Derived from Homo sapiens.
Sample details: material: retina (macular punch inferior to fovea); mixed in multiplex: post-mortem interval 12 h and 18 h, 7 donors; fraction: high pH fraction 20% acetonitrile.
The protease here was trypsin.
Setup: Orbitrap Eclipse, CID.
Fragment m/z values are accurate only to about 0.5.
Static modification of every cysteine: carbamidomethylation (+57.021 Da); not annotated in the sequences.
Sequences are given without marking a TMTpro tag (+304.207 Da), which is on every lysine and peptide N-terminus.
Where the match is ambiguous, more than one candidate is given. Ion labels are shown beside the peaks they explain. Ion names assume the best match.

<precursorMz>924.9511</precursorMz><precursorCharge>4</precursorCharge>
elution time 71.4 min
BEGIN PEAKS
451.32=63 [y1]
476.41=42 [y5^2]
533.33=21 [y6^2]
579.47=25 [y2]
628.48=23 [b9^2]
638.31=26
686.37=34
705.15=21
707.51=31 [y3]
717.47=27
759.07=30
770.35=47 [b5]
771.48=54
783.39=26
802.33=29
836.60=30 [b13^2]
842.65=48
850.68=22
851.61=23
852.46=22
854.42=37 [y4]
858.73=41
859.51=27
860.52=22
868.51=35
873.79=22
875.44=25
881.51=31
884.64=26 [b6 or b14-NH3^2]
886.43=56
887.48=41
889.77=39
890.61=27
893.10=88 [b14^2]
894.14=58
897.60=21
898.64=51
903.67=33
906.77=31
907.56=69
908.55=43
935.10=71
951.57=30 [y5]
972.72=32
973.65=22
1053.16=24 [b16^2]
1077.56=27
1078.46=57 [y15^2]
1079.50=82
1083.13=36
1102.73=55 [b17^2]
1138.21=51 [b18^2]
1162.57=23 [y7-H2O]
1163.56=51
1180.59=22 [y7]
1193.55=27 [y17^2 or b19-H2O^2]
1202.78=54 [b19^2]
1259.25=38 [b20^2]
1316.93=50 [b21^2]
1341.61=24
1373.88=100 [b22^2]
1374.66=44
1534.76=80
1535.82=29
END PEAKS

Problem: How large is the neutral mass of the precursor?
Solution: Mass (neutral) 3695.775 Da, computed as (m/z − 1.00728) × 4.

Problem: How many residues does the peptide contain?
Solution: Residues: 27.

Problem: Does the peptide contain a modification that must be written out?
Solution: Yes, report oxidation on M24.

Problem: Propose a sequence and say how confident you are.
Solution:
#1 ASHLGNELEGTEELCCVAELDNPM(ox)QQK: very high

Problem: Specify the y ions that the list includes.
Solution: y1, y2, y3, y4, y5, y6, y7 and y15.

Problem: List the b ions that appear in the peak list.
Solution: b5, b9, b13, b14, b16, b17, b18, b19, b20, b21 and b22.

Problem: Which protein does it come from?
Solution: Phospholipid transfer protein C2CD2L (C2CD2L, O14523), residues 295 to 321.